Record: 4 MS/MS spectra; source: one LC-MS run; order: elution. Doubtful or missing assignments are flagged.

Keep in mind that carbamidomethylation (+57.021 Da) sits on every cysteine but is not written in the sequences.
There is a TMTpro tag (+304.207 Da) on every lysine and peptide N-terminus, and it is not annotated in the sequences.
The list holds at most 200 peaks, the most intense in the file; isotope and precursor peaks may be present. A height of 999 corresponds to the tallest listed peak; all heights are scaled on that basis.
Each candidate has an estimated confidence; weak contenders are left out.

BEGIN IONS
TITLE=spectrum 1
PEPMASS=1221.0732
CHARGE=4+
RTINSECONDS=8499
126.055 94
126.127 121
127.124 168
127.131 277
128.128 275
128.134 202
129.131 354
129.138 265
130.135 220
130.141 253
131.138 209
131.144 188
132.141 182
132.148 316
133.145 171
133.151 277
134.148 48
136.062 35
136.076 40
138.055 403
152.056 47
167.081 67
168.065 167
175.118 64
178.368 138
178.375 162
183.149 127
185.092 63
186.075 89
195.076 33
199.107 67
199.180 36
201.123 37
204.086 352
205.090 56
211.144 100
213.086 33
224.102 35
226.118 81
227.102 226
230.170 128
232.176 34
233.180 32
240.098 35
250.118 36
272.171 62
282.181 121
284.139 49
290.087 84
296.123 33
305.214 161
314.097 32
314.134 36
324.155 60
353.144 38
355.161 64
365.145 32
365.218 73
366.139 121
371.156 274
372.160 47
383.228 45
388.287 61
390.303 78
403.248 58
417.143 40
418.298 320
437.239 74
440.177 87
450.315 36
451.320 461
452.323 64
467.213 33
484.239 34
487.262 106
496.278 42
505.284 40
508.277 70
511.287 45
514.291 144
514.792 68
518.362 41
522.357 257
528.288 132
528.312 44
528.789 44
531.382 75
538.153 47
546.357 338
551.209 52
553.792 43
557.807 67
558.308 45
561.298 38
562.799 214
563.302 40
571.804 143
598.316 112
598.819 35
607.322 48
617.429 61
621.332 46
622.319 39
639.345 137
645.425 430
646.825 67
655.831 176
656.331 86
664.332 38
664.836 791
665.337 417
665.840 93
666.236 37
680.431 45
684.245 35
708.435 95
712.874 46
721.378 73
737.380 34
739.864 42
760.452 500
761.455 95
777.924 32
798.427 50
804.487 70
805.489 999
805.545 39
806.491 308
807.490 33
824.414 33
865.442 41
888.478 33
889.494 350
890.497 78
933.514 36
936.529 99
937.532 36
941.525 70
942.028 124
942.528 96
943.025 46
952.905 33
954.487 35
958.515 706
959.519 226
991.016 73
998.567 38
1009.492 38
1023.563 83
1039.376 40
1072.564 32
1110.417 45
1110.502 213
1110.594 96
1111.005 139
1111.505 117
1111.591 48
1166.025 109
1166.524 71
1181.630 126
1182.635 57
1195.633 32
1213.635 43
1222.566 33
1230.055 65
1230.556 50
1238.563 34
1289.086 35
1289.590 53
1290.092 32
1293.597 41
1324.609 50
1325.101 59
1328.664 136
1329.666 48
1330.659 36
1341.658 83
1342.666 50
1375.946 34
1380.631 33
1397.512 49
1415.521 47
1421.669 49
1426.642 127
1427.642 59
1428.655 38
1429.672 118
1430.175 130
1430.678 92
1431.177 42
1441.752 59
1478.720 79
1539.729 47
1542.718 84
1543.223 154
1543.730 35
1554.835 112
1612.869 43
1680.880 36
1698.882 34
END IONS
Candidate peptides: {"IQVDES[Phospho]PSADLLGSPEPLATQQPQEEEEHCASSMPWAK selected as M+1": "85%", "IQVDES[Phospho]PSADLLGSPEPLATQQ[Deamidated]PQEEEEHCASSMPWAK": "5%", "IQVDES[Phospho]PSADLLGSPEPLATQ[Deamidated]QPQEEEEHCASSMPWAK": "5%"}
A deamidated peptide is hard to tell from a heavier isotope of the unmodified one.
Calculated monoisotopic mass: 4879.2855 Da
Residues the ladder does not order: S6-D10, L12-S14, P15-E16, P17-L18, P23-E28
Labelled peaks for the leading candidate:
ion	m/z
y4	805.49
b6-H3PO4	958.52
b4	760.45
y1	451.32
b3	645.43
tag reporter	129.13
b5	889.49
b2	546.36
b1	418.30
tag reporter	132.15
y4 13C	806.49
tag reporter	133.15
tag reporter	127.13
tag reporter	128.13
internal PSAD	371.16
tag reporter	129.14
y2	522.36
tag reporter	130.14
internal PE	227.10
b6-H3PO4 13C	959.52
tag reporter	130.14
y16 2+	1110.50
tag reporter	131.14
tag reporter	128.13
tag reporter	131.14
tag reporter	132.14
tag reporter	133.15
tag reporter	127.12
cleaved tag	305.21
y24 2+ 13C	1543.22
y16 2+ 13C	1111.01
internal PLATQQ	639.35
b10-H3PO4	1328.66
y22 2+ 13C	1430.18
internal PL-CO	183.15
b10	1426.64
y8	1181.63
tag reporter	126.13
internal PLA	282.18
y22 2+	1429.67
y16 2+ 13C2	1111.51
b12-H3PO4	1554.84
y17-NH3 2+	1166.03
internal PL	211.14
y5	936.53
y7	1110.59
b4 13C	761.46
y3	708.44
y22 2+ 13C2	1430.68
y24 2+	1542.72
y9	1341.66
y6	1023.56
internal QP	226.12
y10	1478.72
a1	390.30
b5 13C	890.50
internal PEPL	437.24
y17-NH3 2+ 13C	1166.52
internal PEPLA	508.28
internal PS-H2O	167.08
internal PE-CO	199.11
y18-NH3 2+	1230.06
y1 13C	452.32
internal PQE	355.16
internal PS	185.09
a3	617.43
internal PEP	324.16
y20 2+ 13C	1325.10
b11-H3PO4	1441.75
b10 13C	1427.64
y4 2+	403.25
y8 13C	1182.64
y19 2+ 13C	1289.59
y9 13C	1342.67
y18-NH3 2+ 13C	1230.56
y20 2+	1324.61
internal PW	284.14
y7 13C	1111.59
b10-H3PO4 13C	1329.67
tag reporter	134.15
internal PSAD 13C	372.16
b11	1539.73
internal PLATQ	511.29
internal PLAT	383.23
b9-H3PO4	1213.64
y10 2+	739.86
y22 2+ 13C3	1431.18
a2	518.36
b9-H2O	1293.60
b10 13C2	1428.66
y5 13C	937.53
internal SPE	314.13
b10-H3PO4 13C2	1330.66
y24 2+ 13C2	1543.73
y19 2+	1289.09
b14-H3PO4	1698.88
y18 2+	1238.56
internal PSADL	484.24
internal SPE-H2O	296.12
y4 13C2	807.49
y19 2+ 13C2	1290.09

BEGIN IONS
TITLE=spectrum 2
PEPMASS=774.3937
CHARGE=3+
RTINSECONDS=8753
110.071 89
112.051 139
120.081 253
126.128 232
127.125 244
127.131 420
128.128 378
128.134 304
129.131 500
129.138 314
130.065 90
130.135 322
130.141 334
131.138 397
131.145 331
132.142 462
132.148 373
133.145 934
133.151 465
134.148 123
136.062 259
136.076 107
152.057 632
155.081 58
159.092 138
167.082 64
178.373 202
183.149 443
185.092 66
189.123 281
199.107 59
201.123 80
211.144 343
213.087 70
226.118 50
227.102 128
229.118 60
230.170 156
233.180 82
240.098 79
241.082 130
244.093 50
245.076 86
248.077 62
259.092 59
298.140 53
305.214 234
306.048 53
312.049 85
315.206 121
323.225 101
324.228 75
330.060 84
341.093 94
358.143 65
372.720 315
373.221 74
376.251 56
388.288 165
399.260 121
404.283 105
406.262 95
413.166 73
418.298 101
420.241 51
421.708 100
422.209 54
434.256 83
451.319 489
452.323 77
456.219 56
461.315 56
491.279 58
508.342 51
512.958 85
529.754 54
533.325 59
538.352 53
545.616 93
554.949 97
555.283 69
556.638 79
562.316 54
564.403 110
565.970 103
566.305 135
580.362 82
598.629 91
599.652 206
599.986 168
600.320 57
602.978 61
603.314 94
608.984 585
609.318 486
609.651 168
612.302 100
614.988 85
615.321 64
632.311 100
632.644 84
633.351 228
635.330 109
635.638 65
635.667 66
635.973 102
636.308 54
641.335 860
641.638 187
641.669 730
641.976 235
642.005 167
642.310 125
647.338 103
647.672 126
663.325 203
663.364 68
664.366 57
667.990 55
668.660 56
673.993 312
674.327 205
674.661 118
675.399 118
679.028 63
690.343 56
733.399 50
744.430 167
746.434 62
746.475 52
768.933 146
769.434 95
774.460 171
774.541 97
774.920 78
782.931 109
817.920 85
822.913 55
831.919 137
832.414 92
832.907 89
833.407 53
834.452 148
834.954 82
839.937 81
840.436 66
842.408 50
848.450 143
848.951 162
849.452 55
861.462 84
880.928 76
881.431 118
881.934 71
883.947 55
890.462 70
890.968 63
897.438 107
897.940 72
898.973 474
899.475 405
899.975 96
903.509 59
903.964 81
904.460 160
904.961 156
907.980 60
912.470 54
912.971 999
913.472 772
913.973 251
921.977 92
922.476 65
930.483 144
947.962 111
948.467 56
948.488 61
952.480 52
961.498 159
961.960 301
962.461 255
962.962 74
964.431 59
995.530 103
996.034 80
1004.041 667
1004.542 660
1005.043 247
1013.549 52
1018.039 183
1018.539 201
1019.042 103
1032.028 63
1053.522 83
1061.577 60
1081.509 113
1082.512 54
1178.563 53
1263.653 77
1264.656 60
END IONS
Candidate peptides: {"RVS[Phospho]DSFFRPSVMEPILG": "99%"}
Calculated monoisotopic mass: 2320.1611 Da
Specificity: one end was not made by the enzyme
Residues the ladder does not order: V2-D4, S5-R8, P9-V11, P14-I15, L16-G17
Labelled peaks:
ion	m/z
b13-H3PO4 2+	912.97
tag reporter	133.15
y6-H2O	641.34
b13-H3PO4 2+ 13C	913.47
tag reporter	129.13
tag reporter	133.15
tag reporter	132.14
tag reporter	127.13
tag reporter	131.14
tag reporter	128.13
tag reporter	132.15
tag reporter	130.14
tag reporter	131.15
tag reporter	130.14
b4-H3PO4 2+	372.72
tag reporter	129.14
tag reporter	128.13
b13 2+	961.96
y2	189.12
b13 2+ 13C	962.46
imm(F)	120.08
b13-H3PO4 2+ 13C2	913.97
tag reporter	127.13
cleaved tag	305.21
tag reporter	126.13
b15-H3PO4 2+ 13C	1018.54
b15-H3PO4 2+	1018.04
b4-H3PO4	744.43
b12-H3PO4 2+ 13C	848.95
b14-H3PO4 2+	961.50
b12-H3PO4 2+	848.45
b11 2+	831.92
tag reporter	134.15
b3-H3PO4 2+	315.21
y4	399.26
b11-H3PO4 2+	782.93
b12 2+	897.44
b15-H3PO4 2+ 13C2	1019.04
b4 2+	421.71
b11 2+ 13C	832.41
internal PIL	324.23
b4-H3PO4 2+ 13C	373.22
b13 2+ 13C2	962.96
b12 2+ 13C	897.94
internal MEP	358.14
b8 2+	690.34
b5-H2O 2+	456.22
b1	461.32
b11-H2O 2+	822.91
b12-H3PO4 2+ 13C2	849.45
b6-H2O 2+	529.75
b4 2+ 13C	422.21
b10-H3PO4 2+	733.40
b4	842.41

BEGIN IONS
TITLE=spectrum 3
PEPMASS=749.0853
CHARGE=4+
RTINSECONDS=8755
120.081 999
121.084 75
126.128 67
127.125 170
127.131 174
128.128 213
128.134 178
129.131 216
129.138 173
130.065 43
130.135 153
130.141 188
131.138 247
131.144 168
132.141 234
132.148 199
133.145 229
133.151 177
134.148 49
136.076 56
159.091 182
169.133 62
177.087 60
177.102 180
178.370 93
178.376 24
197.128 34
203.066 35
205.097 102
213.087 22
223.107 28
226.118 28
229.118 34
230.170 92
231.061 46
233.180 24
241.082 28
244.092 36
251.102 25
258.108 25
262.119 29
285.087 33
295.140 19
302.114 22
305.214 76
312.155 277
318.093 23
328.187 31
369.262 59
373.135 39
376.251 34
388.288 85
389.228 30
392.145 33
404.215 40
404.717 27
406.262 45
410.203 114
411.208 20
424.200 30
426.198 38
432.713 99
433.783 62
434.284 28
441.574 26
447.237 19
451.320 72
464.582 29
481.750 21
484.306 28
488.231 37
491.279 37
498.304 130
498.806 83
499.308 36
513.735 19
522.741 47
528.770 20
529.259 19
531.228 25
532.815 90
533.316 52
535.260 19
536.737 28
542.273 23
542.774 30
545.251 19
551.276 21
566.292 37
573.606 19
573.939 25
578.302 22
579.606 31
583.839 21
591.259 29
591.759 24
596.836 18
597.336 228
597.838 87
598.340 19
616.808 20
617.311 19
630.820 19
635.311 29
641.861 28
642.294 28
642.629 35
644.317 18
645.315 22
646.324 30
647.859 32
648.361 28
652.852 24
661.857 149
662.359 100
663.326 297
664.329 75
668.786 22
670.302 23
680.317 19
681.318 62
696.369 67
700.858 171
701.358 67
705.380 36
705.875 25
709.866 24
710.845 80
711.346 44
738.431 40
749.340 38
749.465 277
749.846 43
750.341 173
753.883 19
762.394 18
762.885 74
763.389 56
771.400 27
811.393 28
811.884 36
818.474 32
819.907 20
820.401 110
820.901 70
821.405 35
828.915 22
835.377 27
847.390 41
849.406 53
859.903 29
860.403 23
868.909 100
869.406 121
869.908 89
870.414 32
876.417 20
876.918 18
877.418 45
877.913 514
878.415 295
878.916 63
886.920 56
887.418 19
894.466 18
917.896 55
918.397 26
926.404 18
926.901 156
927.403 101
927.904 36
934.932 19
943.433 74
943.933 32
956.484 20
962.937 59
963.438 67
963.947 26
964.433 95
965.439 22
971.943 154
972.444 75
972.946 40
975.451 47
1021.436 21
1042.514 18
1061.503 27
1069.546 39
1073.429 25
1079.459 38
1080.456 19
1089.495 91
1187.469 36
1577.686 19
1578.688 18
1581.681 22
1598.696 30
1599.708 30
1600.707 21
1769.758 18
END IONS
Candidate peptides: {"ADGDWDDQEVLDYFS[Phospho]DKESA": "70%", "ADGDWDDQEVLDY[Phospho]FSDKESA": "15%"}
Same sequence; the site is what is uncertain.
Labelled peaks for the leading candidate:
ion	m/z
imm(F)	120.08
b4	663.33
tag reporter	131.14
tag reporter	132.14
tag reporter	133.15
tag reporter	129.13
tag reporter	128.13
tag reporter	132.15
tag reporter	130.14
imm(W)	159.09
tag reporter	128.13
tag reporter	133.15
tag reporter	127.13
tag reporter	129.14
tag reporter	127.13
tag reporter	131.14
tag reporter	130.14
b6	964.43
cleaved tag	305.21
imm(F) 13C	121.08
b4 13C	664.33
tag reporter	126.13
y2	177.09
imm(Y)	136.08
b5	849.41
tag reporter	134.15
y4	738.43
internal DQE	373.14
y7-H3PO4	1069.55
b7	1079.46
b2	491.28
a5	821.41
b1	376.25
internal VLD	328.19
b4-H2O	645.32
b6 13C	965.44
y8-H3PO4 2+	616.81
b7 13C	1080.46
y8-H3PO4 2+ 13C	617.31

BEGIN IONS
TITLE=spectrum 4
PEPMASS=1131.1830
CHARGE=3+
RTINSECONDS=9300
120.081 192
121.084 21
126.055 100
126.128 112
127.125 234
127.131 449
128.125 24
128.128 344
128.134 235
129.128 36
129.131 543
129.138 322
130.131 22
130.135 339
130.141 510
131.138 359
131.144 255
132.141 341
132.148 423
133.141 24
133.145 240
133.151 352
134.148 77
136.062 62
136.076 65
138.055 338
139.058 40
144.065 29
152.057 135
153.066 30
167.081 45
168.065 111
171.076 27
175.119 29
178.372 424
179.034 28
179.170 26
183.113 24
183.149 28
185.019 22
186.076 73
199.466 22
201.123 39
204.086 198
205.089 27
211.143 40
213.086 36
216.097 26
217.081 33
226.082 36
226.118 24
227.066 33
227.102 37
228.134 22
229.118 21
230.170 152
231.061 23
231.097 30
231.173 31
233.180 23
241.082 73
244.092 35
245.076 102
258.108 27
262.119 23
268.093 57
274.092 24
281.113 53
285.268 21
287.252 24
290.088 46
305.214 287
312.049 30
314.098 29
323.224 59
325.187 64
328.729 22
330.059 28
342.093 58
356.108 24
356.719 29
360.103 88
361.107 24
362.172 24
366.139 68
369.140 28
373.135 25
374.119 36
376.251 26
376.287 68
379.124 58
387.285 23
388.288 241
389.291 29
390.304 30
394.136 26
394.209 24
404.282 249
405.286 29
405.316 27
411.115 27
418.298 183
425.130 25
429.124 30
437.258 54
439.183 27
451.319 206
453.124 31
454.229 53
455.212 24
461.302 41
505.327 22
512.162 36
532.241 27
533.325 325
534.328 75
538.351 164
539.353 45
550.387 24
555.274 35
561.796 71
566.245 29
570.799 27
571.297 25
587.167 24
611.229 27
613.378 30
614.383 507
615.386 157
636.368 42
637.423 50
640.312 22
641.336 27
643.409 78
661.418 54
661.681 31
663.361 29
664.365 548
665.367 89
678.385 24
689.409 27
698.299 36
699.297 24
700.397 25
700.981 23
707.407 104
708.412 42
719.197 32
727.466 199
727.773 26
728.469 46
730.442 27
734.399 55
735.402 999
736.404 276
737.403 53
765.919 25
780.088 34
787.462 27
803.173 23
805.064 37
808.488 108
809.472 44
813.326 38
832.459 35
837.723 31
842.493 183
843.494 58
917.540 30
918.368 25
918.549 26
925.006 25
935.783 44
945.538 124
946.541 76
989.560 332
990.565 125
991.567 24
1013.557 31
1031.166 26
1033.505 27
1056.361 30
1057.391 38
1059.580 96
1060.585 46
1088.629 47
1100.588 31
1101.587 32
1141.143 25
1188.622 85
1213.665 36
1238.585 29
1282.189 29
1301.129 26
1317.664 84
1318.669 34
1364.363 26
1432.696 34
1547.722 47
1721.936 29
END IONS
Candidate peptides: {"VEMAPLNEEDDEDEDS[Phospho]TVFDIKY": "75%", "VEMAPLNEEDDEDEDST[Phospho]VFDIKY": "25%"}
Same sequence; the site is what is uncertain.
Labelled peaks for the leading candidate:
ion	m/z
b4	735.40
b3	664.37
tag reporter	129.13
tag reporter	130.14
y2	614.38
tag reporter	127.13
tag reporter	132.15
tag reporter	131.14
tag reporter	133.15
tag reporter	128.13
tag reporter	132.14
tag reporter	130.14
y5	989.56
b2	533.33
tag reporter	129.14
cleaved tag	305.21
b4 13C	736.40
tag reporter	131.14
b1	404.28
tag reporter	133.15
tag reporter	128.13
tag reporter	127.13
y3	727.47
imm(F)	120.08
y4	842.49
y2 13C	615.39
y5 13C	990.57
b6	945.54
tag reporter	126.13
internal FDIK	808.49
a4	707.41
internal ED	245.08
b7	1059.58
b3 13C	665.37
internal EDD	360.10
b8	1188.62
b9	1317.66
tag reporter	134.15
b6 13C	946.54
b2 13C	534.33
a1	376.29
imm(Y)	136.08
internal PLN	325.19
internal EDD-H2O	342.09
y4 13C	843.49
internal DIK	661.42
internal PLNE	454.23
b4 13C2	737.40
y6	1088.63
b11	1547.72
b7 13C	1060.59
y3 13C	728.47
a3	636.37
a4 13C	708.41
internal PL	211.14
internal TV	201.12
internal EED	374.12
internal PLNEED	698.30
tag reporter	129.13
internal NE-H2O	226.08
internal NE	244.09
b5	832.46
b10	1432.70
b9 13C	1318.67
internal ED-H2O	227.07
internal ED-CO	217.08
a6	917.54
b1 13C	405.29
internal PL-CO	183.15
a6 13C	918.55
internal NE-CO	216.10
internal NEE	373.14
y5 13C2	991.57
internal EDD 13C	361.11
internal TV-H2O	183.11
internal EED-H2O	356.11
internal PLNEED 13C	699.30
internal VFD	362.17
tag reporter	128.13
tag reporter	133.14
internal DD	231.06
a2	505.33
internal LN	228.13
tag reporter	130.13
imm(F) 13C	121.08
internal DI	229.12

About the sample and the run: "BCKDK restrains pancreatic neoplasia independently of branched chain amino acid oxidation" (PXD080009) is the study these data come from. Material from Mus musculus was analysed. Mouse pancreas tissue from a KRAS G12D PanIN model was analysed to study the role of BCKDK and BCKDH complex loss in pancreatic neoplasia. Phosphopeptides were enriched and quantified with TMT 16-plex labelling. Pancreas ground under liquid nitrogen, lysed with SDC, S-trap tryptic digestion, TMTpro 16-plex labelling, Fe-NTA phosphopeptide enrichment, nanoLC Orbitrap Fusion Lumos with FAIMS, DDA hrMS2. The sample: material: pancreas tissue; extract: phosphopeptide enrichment (Fe-NTA). Digestion protease: trypsin. Fragmentation by HCD; spectra measured on Orbitrap Fusion Lumos.